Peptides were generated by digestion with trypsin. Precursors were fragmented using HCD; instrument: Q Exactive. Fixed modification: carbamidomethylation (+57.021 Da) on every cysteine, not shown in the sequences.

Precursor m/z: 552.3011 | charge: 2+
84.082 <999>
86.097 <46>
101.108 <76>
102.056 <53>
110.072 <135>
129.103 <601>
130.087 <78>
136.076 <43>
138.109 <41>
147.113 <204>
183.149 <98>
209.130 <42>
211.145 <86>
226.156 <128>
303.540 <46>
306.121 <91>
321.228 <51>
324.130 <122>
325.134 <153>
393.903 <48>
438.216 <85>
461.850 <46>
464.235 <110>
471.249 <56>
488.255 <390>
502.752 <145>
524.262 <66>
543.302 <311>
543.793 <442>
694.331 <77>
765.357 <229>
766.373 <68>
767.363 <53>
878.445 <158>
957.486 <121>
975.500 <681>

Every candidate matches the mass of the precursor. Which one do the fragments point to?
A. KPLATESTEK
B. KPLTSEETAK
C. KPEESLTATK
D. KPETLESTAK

KPLATESTEK, choice A.

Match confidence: 99%
Matched peaks:
147.113 y1
464.235 y4
694.331 y6
765.357 y7
878.445 y8
975.500 y9
488.255 y9^2
226.156 b2
957.486 b9
129.103 y1-H2O
130.087 y1-NH3
209.130 b2-NH3
321.228 b3-H2O
101.108 a1
543.302 precursor-H2O^2
543.793 precursor-NH3^2
183.149 internal PL-CO
211.145 internal PL
84.082 imm. K-NH3
86.097 imm. L/I
102.056 imm. E